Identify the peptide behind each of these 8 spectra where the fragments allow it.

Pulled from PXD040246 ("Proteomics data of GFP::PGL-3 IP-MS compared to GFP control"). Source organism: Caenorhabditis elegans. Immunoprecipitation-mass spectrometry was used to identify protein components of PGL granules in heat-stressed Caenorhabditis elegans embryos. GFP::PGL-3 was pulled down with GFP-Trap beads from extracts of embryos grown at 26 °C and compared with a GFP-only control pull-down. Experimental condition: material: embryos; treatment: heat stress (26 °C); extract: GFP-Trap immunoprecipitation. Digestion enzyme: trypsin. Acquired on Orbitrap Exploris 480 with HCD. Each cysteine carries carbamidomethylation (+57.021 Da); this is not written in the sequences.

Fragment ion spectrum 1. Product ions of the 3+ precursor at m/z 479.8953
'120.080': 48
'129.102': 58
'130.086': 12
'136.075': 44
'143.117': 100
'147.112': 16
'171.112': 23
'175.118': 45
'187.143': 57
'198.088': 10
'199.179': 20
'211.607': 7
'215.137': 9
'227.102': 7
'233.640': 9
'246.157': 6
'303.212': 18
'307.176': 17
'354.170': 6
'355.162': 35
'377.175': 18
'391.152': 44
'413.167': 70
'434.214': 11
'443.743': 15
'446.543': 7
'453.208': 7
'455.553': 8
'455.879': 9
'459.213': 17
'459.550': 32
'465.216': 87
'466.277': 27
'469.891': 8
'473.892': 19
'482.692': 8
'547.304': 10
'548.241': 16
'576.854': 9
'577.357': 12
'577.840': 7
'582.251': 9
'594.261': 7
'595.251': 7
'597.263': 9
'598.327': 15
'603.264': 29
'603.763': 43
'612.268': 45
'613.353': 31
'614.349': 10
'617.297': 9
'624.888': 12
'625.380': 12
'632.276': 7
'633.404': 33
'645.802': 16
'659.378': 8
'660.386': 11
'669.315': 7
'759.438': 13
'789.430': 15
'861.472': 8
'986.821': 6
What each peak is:
175.118	y1
303.212	y2
466.277	y3
233.640	y3²⁺
613.353	y4
307.176	y4²⁺
548.241	y8²⁺
612.268	y9²⁺
215.137	b2
632.276	b10²⁺
482.692	y7-H2O²⁺
603.264	y9-H2O²⁺
603.763	y9-NH3²⁺
187.143	a2
473.892	precursor-H2O³⁺
120.080	immonium F
136.075	immonium Y
Best candidate: TIQIESDFYKR plus a calcium ion in place of two protons (+37.947 Da), site not determined (prob. 0.90)
Species: Caenorhabditis elegans

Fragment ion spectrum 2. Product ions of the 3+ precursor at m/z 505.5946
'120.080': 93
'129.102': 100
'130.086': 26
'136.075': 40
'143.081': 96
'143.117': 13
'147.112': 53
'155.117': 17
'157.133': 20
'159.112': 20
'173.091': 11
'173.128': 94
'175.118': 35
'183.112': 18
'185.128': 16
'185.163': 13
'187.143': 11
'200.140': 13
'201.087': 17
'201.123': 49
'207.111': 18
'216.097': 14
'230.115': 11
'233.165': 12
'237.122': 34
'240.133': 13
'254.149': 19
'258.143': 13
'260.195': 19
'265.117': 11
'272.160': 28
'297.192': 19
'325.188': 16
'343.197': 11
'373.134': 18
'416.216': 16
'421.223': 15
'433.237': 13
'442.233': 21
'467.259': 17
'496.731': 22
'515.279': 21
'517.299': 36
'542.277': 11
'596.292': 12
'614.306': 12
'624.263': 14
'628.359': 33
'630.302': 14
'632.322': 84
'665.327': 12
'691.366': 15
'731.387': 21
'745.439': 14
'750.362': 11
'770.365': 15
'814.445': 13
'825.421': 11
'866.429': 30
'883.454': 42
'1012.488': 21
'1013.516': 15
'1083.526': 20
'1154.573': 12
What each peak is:
147.112	y1
260.195	y2
517.299	y5
632.322	y6
731.387	y7
143.081	b2
230.115	b3
343.197	b4
883.454	b10
129.102	y1-H2O
130.086	y1-NH3
614.306	y6-H2O
1012.488	y10-H2O
1083.526	y11-H2O
1154.573	y12-H2O
325.188	b4-H2O
467.259	b6-H2O
665.327	b8-H2O
254.149	int(ASL-H2O)
272.160	int(ASL)
373.134	int(DGEA)
Best candidate: AASLAAE(-18.01)STVDGEAIK (prob. 0.45); else AASLAAES(-18.01)TVDGEAIK (prob. 0.25); else AASLAAEST(-18.01)VDGEAIK (prob. 0.20)
The site of the modification is ambiguous.
Species: Caenorhabditis elegans

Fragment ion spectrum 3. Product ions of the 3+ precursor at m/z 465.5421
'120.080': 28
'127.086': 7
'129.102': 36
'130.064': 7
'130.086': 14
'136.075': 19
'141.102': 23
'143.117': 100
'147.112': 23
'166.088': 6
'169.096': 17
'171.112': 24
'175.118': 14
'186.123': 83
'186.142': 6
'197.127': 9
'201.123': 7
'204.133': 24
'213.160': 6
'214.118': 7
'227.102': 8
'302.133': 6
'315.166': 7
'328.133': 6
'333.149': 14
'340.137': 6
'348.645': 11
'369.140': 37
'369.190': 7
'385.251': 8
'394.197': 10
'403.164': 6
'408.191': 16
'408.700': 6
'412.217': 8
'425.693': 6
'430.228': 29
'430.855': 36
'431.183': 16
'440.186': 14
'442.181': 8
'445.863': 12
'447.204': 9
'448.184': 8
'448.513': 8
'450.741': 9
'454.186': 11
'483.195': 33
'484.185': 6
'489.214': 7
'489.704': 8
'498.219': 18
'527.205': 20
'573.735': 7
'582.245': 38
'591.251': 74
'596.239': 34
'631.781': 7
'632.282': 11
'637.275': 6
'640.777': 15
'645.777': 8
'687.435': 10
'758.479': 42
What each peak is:
147.112	y1
204.133	y2
430.228	y4
498.219	y9²⁺
591.251	y11²⁺
214.118	b2
129.102	y1-H2O
130.086	y1-NH3
315.166	y3-H2O
412.217	y4-H2O
489.214	y9-H2O²⁺
489.704	y9-NH3²⁺
582.245	y11-H2O²⁺
631.781	y12-H2O²⁺
186.123	a2
Best candidate: NVGELADLDPEGK with a calcium ion in place of two protons (+37.947 Da); the site is not settled (prob. 0.90)
Species: Caenorhabditis elegans

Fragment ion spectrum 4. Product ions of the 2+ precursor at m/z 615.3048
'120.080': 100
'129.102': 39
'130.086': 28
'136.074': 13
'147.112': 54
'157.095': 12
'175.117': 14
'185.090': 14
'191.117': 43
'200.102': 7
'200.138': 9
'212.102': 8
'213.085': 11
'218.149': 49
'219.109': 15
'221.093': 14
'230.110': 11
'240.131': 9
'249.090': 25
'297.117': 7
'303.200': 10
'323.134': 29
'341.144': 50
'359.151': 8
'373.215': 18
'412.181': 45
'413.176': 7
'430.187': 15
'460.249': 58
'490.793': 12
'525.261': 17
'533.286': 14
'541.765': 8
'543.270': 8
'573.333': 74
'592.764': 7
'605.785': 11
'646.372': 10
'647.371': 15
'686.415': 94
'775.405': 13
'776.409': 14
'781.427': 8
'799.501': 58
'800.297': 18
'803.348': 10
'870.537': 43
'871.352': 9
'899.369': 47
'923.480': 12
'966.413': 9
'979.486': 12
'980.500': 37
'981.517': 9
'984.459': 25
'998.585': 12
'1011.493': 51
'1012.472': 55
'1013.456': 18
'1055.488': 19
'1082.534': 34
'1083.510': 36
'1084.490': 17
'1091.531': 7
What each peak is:
147.112	y1
218.149	y2
781.427	y7
1011.493	y9
1082.534	y10
541.765	y10²⁺
219.109	b2
800.297	b7
899.369	b8
1012.472	b9
1083.510	b10
129.102	y1-H2O
130.086	y1-NH3
200.138	y2-H2O
191.117	a2
984.459	a9
120.080	immonium F
Best candidate: FADDESIVIAK and a sodium ion in place of a proton (+21.982 Da), position not fixed by the fragments (prob. 0.90)
Species: Caenorhabditis elegans

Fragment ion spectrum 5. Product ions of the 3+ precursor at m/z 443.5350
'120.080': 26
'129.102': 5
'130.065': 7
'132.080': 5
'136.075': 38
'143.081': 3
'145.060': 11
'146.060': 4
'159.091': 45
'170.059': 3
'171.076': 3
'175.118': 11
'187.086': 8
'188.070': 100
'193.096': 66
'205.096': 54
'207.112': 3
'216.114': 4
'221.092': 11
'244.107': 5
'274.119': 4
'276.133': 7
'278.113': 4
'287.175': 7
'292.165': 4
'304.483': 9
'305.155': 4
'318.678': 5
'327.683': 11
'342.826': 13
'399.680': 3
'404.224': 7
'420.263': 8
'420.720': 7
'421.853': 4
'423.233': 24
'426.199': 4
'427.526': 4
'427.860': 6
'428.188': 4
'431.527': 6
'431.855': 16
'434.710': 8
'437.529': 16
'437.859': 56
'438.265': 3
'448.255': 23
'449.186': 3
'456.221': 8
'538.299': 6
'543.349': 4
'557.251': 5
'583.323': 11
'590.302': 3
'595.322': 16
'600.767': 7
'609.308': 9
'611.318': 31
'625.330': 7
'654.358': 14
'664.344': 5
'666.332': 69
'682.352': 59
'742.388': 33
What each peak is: nothing assigned
Best candidate: no confident match

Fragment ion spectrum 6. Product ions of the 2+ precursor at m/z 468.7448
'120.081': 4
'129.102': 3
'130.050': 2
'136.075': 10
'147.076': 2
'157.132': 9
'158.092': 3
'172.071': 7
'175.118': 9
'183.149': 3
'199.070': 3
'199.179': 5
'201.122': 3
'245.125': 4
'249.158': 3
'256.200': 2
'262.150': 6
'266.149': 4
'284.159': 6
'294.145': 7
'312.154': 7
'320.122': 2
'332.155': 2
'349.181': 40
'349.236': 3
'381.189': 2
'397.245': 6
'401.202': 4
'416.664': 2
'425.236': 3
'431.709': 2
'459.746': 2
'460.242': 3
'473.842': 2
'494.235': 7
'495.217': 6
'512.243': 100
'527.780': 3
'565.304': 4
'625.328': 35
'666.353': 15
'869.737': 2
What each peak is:
175.118	y1
262.150	y2
349.181	y3
512.243	y4
625.328	y5
199.070	b2
312.154	b3
425.236	b4
158.092	y1-NH3
245.125	y2-NH3
332.155	y3-NH3
494.235	y4-H2O
495.217	y4-NH3
294.145	b3-H2O
284.159	a3
397.245	a4
136.075	immonium Y
Best candidate: ES(-18.01)IIYSSR (prob. 0.60); else E(-18.01)SIIYSSR (prob. 0.25)
The site of the modification is ambiguous.

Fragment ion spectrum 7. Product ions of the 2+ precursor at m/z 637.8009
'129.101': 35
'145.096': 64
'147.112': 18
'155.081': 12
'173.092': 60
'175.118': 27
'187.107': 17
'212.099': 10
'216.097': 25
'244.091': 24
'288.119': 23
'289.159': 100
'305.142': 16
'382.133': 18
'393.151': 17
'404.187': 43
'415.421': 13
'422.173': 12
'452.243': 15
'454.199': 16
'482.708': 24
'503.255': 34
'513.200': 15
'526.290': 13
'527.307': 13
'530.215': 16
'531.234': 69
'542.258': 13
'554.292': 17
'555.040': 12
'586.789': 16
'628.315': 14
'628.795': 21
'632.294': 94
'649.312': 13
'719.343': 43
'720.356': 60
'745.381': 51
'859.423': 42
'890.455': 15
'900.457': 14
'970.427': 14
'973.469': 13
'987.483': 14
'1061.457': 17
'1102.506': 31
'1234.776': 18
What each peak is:
175.118	y1
289.159	y2
404.187	y3
503.255	y4
632.294	y5
745.381	y6
859.423	y7
987.483	y8
1102.506	y9
173.092	b2
288.119	b3
530.215	b5
155.081	b2-H2O
513.200	b5-NH3
145.096	a2
628.795	precursor-H2O²⁺
216.097	int(DQ-CO)
244.091	int(DQ)
Best candidate: TADQNIEVN(+0.98)NR (prob. 0.95)
Share of listed intensity explained: 54% | Cleavages seen: 9 of 10

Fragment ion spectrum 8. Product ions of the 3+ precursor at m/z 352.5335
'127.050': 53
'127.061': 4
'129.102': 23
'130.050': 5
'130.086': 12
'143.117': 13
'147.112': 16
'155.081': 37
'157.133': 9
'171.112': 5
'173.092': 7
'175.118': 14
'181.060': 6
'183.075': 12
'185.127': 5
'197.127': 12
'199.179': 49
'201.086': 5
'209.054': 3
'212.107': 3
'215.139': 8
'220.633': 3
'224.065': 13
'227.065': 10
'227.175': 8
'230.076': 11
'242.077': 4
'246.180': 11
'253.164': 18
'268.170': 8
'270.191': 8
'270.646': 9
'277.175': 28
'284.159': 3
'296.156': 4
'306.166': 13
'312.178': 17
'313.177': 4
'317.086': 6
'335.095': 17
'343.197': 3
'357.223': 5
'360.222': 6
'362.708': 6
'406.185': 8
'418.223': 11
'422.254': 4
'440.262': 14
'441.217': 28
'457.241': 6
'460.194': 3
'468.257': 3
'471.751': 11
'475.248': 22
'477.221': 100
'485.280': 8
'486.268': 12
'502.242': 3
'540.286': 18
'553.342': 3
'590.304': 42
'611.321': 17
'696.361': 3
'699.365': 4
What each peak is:
147.112	y1
246.180	y2
360.222	y3
475.248	y4
699.365	y6
471.751	y8²⁺
270.191	b2
357.223	b3
468.257	b4
696.361	b6
129.102	y1-H2O
130.086	y1-NH3
343.197	y3-NH3
457.241	y4-H2O
253.164	b2-NH3
440.262	a4
Best candidate: LRSE(-18.01)IDNVK (prob. 0.25); else LRSEID(-18.01)NVK (prob. 0.10)
The site of the modification is ambiguous.